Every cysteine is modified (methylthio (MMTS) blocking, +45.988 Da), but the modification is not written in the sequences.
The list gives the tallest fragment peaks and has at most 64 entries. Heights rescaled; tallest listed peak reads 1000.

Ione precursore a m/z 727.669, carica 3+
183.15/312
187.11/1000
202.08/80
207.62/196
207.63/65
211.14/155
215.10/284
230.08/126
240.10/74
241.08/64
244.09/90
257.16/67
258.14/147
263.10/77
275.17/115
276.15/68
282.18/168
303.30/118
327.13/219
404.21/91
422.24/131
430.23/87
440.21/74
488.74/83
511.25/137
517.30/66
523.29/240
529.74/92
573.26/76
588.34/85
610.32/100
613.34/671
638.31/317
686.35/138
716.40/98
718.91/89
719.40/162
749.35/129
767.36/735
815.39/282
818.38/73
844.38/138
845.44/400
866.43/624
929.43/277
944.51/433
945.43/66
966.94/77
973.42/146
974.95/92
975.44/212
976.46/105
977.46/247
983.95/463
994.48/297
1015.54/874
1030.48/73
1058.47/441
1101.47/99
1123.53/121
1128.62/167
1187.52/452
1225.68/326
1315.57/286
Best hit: DVSDRIENEEQVEDTFQK
Certainty: confident, 99%
Lower-ranked matches: none
Share of listed intensity explained: 55%; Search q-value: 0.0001; From protein: Midasin (Mdn1, A2ANY6); Position in protein: 4684-4701; Taxon: Mus musculus; Precursor neutral mass: 2179.985 Da
Identified fragments: a2 at 187.11, b2 at 215.10, int(EN) at 244.09, y2-H2O at 257.16, y2-NH3 at 258.14, y2 at 275.17, y3 at 422.24, y8-H2O^2+ at 488.74, y4 at 523.29, b9^2+ at 529.74, b5 at 573.26, y5 at 638.31, b6 at 686.35, y6-H2O at 749.35, y6 at 767.36, b7 at 815.39, y7 at 866.43, b8 at 929.43, y16-H2O^2+ at 974.95, y16-NH3^2+ at 975.44, y8-H2O at 976.46, y8-NH3 at 977.46, y16^2+ at 983.95, y8 at 994.48, a9 at 1030.48, b9 at 1058.47, y9 at 1123.53, b10 at 1187.52, b11 at 1315.57

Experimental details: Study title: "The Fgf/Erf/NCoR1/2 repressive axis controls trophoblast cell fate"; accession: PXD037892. The sample was taken from Mus musculus. Sample conditions: strain: TSGFP trophoblast stem cell line; material: trophoblast stem cells; genotype: Tbl1x-3xFlag overexpression; treatment: PD0325901; dose: 3 µM; extract: anti-FLAG co-immunoprecipitation of nuclear extract, on-bead digest; method: Q Exactive HF. Proteins were digested with trypsin. Tandem mass spectra were obtained by HCD.